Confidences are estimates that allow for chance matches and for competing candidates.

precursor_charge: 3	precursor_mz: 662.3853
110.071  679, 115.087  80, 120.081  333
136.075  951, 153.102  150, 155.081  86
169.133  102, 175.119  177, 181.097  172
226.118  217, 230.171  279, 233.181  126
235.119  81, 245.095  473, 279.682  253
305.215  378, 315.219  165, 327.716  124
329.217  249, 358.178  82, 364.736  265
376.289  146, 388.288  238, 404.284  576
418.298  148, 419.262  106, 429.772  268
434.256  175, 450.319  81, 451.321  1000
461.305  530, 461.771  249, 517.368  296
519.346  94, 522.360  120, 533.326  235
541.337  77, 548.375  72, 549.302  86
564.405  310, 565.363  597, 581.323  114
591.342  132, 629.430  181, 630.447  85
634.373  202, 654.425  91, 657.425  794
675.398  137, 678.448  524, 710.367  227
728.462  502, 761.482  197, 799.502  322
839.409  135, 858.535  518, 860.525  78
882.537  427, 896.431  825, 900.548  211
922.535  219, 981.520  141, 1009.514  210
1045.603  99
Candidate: (tmtpro)-VGPVAATYPM(ox)LNK(tmtpro)
Posterior probability: 0.99
Next best: none found
Modifications: a TMTpro tag on the N-terminus, oxidation on M10 and a TMTpro tag on K13
Molecular formula: C78[13C]14H151N17[15N]4O24S
Theoretical neutral mass: 1984.1313 Da
Mass error: +1.4 ppm
Intensity explained: 54%
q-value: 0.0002
Taxon: Homo sapiens
Ions assigned:
110.071  679 = ?, 115.087  80 = ?, 120.081  333 = ?
136.075  951 = imm Y, 153.102  150 = ?, 155.081  86 = internal GP
169.133  102 = ?, 175.119  177 = ?, 181.097  172 = ?
226.118  217 = ?, 230.171  279 = ?, 233.181  126 = ?
235.119  81 = ?, 245.095  473 = internal PM(ox), 279.682  253 = ?
305.215  378 = intact tag, 315.219  165 = ?, 327.716  124 = ?
329.217  249 = ?, 358.178  82 = internal PM(ox)L, 364.736  265 = ?
376.289  146 = a1, 388.288  238 = ?, 404.284  576 = b1
418.298  148 = ?, 419.262  106 = ?, 429.772  268 = y5-CH4SO²⁺
434.256  175 = ?, 450.319  81 = ?, 451.321  1000 = y1
461.305  530 = b2, 461.771  249 = y5²⁺, 517.368  296 = ?
519.346  94 = ?, 522.360  120 = ?, 533.326  235 = ?
541.337  77 = ?, 548.375  72 = ?, 549.302  86 = ?
564.405  310 = ?, 565.363  597 = y2, 581.323  114 = ?
591.342  132 = ?, 629.430  181 = a4, 630.447  85 = ?
634.373  202 = ?, 654.425  91 = ?, 657.425  794 = b4
675.398  137 = ?, 678.448  524 = y3, 710.367  227 = ?
728.462  502 = b5, 761.482  197 = y4-CH4SO, 799.502  322 = b6
839.409  135 = ?, 858.535  518 = y5-CH4SO, 860.525  78 = ?
882.537  427 = b7-H2O, 896.431  825 = ?, 900.548  211 = b7
922.535  219 = y5, 981.520  141 = ?, 1009.514  210 = ?
1045.603  99 = b8-H2O

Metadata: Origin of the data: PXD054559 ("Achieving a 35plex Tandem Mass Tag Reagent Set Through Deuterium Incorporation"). Species of origin: Homo sapiens. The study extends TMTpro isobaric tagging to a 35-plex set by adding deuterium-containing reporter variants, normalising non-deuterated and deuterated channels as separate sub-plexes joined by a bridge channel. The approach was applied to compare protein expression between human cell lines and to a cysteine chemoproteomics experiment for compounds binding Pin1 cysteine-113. Conditions of this sample: material: cells. Cleavage enzyme: trypsin. The data were collected using HCD fragmentation.